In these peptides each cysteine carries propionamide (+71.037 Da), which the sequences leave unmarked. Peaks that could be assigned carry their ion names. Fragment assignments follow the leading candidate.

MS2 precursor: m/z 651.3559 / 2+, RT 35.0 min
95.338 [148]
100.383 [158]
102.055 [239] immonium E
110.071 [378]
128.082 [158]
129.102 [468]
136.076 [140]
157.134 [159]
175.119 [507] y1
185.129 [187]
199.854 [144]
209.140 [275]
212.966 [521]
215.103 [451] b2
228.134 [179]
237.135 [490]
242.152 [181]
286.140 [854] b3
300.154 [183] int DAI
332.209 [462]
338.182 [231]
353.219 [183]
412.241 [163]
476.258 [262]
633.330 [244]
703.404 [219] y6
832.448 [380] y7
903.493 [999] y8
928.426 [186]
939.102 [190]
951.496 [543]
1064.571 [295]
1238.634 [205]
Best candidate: VDAIAETDLAKR
Posterior probability: 0.99
Next best: none
Mods: none
Elemental formula: C55H96N16O20
Matched intensity: 37%
Backbone bonds with an ion: 6 of 11
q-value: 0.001
Protein: Protein disulfide-isomerase A4 (PDIA4, Q29RV1)
Location: 234-245
Species: Bos taurus
Precursor neutral mass: 1300.697 Da
Order taken from the database: V1-D2, T7-K11

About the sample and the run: The sample originates from Bos taurus. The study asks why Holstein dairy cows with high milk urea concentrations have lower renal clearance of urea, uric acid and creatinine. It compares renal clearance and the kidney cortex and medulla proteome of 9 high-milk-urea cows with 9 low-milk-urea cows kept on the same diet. Conditions of this sample: strain: German Holstein; material: kidney cortex and medulla; medium: total mixed ration, 15% crude protein. Enzyme: trypsin. Acquisition was done on Q Exactive HF.